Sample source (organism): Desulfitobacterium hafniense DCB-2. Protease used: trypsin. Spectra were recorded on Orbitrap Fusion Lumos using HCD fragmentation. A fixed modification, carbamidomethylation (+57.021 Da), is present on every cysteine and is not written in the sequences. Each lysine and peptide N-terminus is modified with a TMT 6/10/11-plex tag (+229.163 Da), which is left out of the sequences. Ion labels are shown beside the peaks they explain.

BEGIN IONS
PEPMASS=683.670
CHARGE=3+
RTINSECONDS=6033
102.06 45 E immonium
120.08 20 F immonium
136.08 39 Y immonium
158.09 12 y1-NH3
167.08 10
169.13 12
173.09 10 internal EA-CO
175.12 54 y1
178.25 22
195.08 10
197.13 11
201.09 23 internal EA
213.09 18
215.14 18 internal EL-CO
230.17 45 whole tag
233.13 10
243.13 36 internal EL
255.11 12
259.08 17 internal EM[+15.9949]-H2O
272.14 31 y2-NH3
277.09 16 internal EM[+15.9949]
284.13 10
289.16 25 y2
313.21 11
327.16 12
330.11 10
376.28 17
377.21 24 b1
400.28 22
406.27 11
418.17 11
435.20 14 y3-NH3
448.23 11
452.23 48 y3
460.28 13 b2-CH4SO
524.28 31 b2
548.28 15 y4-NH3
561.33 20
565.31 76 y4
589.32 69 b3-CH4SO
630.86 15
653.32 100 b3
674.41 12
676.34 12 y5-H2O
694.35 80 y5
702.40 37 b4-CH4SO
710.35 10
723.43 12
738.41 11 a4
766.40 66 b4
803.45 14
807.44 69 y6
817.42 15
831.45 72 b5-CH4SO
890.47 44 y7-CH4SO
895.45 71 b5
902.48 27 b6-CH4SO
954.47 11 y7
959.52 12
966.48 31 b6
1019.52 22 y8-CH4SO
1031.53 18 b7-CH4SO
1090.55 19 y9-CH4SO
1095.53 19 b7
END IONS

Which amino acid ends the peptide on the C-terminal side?
R, arginine.

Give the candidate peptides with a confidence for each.
M[+15.9949]FELEAEM[+15.9949]LELYNR, probability 99%

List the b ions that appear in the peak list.
b1, b2, b3, b4, b5, b6 and b7.

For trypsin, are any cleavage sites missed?
No.